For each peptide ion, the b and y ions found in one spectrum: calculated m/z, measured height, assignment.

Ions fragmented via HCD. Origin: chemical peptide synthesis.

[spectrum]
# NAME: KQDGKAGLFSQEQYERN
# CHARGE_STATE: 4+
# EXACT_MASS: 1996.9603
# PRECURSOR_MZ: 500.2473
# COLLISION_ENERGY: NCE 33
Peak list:
133.061: 280 = y1
257.161: 30 = b2
289.162: 260 = y2
291.138: 80 = y4^2
344.854: 10 = b10^3
355.167: 50 = y5^2
372.188: 130 = b3
399.727: 120 = b8^2
418.204: 529 = y3
429.209: 30 = b4
473.261: 180 = b9^2
516.777: 200 = b10^2
557.304: 60 = b5
580.807: 140 = b11^2
581.268: 999 = y4
645.328: 160 = b12^2
685.363: 60 = b7
709.326: 290 = y5
798.447: 50 = b8
838.369: 80 = y6
945.515: 30 = b9
1032.547: 20 = b10

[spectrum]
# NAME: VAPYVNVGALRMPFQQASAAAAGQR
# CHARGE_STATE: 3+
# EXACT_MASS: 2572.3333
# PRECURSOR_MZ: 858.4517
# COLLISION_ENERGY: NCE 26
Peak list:
171.113: 70 = b2
175.119: 20 = y1
268.166: 30 = b3
360.199: 200 = y3
431.229: 100 = b4
502.273: 40 = y5
530.297: 60 = b5
573.310: 210 = y6
644.340: 90 = b6
651.831: 50 = y13^2
717.351: 40 = y14^2
731.379: 140 = y8
743.409: 50 = b7
795.402: 110 = y15^2
802.417: 809 = y9
851.944: 110 = y16^2
887.462: 110 = y17^2
915.973: 999 = y18^2
921.988: 10 = b17^2
930.475: 70 = y10
965.504: 220 = b18^2
1022.529: 659 = y20^2
1058.534: 20 = y11
1072.063: 340 = y21^2
1140.652: 10 = b11
1153.595: 100 = y22^2
1202.121: 160 = y23^2
1271.693: 10 = b12
1302.655: 20 = y13
1433.695: 10 = y14

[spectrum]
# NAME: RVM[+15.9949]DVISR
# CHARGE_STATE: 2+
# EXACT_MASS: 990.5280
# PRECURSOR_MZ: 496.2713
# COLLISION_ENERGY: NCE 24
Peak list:
175.119: 260 = y1
262.151: 20 = y2
403.212: 30 = b3
409.215: 30 = b7^2
474.303: 999 = y4
518.239: 749 = b4
589.330: 30 = y5
617.308: 90 = b5
730.392: 150 = b6
817.424: 150 = b7
835.434: 80 = y7

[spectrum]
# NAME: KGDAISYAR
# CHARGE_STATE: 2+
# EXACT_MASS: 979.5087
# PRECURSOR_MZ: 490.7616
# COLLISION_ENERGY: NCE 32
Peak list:
175.119: 240 = y1
186.124: 70 = b2
301.151: 80 = b3
372.188: 40 = b4
409.219: 40 = y3
485.272: 30 = b5
496.251: 340 = y4
572.304: 30 = b6
609.336: 260 = y5
680.373: 350 = y6
795.400: 240 = y7
852.421: 999 = y8